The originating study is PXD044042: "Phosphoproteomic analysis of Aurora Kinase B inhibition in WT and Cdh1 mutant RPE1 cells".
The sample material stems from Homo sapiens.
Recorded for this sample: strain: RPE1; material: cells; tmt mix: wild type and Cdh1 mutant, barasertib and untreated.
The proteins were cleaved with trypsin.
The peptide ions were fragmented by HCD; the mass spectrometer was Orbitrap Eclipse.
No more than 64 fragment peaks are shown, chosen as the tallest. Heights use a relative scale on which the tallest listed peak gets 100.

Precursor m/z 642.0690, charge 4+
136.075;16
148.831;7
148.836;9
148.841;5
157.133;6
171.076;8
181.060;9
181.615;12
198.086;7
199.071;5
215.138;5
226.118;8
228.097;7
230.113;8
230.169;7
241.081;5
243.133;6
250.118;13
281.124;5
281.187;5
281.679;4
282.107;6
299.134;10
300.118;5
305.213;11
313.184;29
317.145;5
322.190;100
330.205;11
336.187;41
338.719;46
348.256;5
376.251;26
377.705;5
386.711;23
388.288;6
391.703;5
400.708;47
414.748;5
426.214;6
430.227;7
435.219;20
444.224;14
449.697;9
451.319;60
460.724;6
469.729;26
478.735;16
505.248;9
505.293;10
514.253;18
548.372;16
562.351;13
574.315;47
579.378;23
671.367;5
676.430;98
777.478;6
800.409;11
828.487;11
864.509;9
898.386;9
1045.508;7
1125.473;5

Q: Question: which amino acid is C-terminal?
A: K, lysine.

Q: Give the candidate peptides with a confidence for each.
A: [TMTpro]-AES[Phospho]PESSAIESTQSTPQK[TMTpro]
Confidence: confident, 99%

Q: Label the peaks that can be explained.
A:
m/z 281.68: y2-NH3++
m/z 299.13: STQ-H2O internal
m/z 305.21: cleaved tag
m/z 317.15: STQ internal
m/z 330.21: y3-NH3++
m/z 338.72: y3++
m/z 348.26: a1+
m/z 376.25: b1+
m/z 451.32: y1+
m/z 505.29: b2+
m/z 562.35: y2-NH3+
m/z 574.32: b3-H3PO4+
m/z 579.38: y2+
m/z 671.37: b4-H3PO4+
m/z 676.43: y3+
m/z 777.48: y4+
m/z 800.41: b5-H3PO4+
m/z 864.51: y5+
m/z 898.39: b5+
m/z 1045.51: b8-H3PO4+
m/z 1125.47: b8-H2O+

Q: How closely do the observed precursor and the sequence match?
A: Calculation gives m/z 642.0699, hence an error of -1.4 ppm.